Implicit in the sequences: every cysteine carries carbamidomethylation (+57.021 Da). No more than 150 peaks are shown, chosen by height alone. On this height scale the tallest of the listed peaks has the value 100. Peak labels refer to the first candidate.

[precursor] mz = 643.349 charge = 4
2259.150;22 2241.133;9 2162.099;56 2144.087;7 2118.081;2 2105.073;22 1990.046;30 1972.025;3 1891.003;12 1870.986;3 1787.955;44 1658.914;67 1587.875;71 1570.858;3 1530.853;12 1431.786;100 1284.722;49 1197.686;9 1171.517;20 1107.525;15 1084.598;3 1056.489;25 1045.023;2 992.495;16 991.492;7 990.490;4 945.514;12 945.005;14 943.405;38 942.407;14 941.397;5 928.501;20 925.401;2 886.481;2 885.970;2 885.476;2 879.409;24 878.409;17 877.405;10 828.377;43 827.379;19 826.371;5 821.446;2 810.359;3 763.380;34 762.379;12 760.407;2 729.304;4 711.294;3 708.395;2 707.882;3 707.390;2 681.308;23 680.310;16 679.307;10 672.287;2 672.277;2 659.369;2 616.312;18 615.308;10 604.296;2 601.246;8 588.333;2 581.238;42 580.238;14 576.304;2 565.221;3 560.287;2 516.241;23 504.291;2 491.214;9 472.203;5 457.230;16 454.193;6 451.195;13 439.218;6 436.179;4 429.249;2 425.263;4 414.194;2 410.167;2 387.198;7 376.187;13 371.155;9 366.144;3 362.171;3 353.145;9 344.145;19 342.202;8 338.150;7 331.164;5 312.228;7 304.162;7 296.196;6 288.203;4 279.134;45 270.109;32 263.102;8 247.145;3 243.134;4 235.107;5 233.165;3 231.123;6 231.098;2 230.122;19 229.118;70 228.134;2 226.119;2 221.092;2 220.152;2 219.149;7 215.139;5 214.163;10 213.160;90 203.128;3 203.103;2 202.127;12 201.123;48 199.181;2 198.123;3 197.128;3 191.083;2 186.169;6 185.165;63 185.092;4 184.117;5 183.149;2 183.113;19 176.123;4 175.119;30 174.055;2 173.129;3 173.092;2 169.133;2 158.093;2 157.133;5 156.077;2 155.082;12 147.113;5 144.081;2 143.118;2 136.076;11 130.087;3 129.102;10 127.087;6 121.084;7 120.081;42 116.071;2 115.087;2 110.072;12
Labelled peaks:
1431.786  y12
213.160  b2
1587.875  y14
1658.914  y15
185.165  a2
2162.099  y20
1284.722  y11
201.123  int SL
1787.955  y16
120.081  imm. F
270.109  int PGD
175.119  y1
1990.046  y18
2105.073  y19
2259.150  y21
928.501  y8
183.113  int SL-18
945.005  y17^2
945.514  y17^2 M+1
155.082  int PG
1530.853  y13
202.127  int SL M+1
110.072  imm. H
136.076  imm. Y
214.163  b2 M+1
2241.133  y21-18
371.155  int PGDT
1197.686  y10
601.246  int PGDTTE
2144.087  y20-18
312.228  b3
219.149  int VF-28
121.084  imm. F M+1
186.169  a2 M+1
127.087  int PG-28
184.117  int SL-18 M+1
235.107  int FS
472.203  int PGDTT
185.092  int TT-18
425.263  y3
176.123  y1 M+1
288.203  y2
1570.858  y14-17
1870.986  y17-18
247.145  int VF
1084.598  y9
1972.025  y18-18
173.129  int SL-28
707.882  y12-17^2
197.128  int VP
203.128  int SL M+2
158.093  y1-17
169.133  int VP-28
885.970  y16-17^2
707.390  y12-18^2
220.152  int VF-28 M+1
231.098  int TE
228.134  int AGV
760.407  y6
173.092  int AT
203.103  int TT
885.476  y16-18^2
821.446  y15-17^2
504.291  int FSLR
Peptide matches:
* VLVPGDTTEAGVFSLRPATAYHIR	0.99
Modifications: none; Formula: C116H184N32O34; Matched intensity: 55%; Backbone bonds with an ion: 19 of 23; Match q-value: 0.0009; Taxon: Spodoptera frugiperda; Observed mass: 2569.367 Da

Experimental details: The study's record names Spodoptera frugiperda and Trichoplusia ni. Sample details: strain: Sf21; material: cells; extract: tryptic peptides, high pH reversed-phase prefractionated; method: MaxQuant Andromeda peak list, HCD FTMS. Proteins were proteolysed with trypsin. Note that fragments of known charge are reported as if singly charged.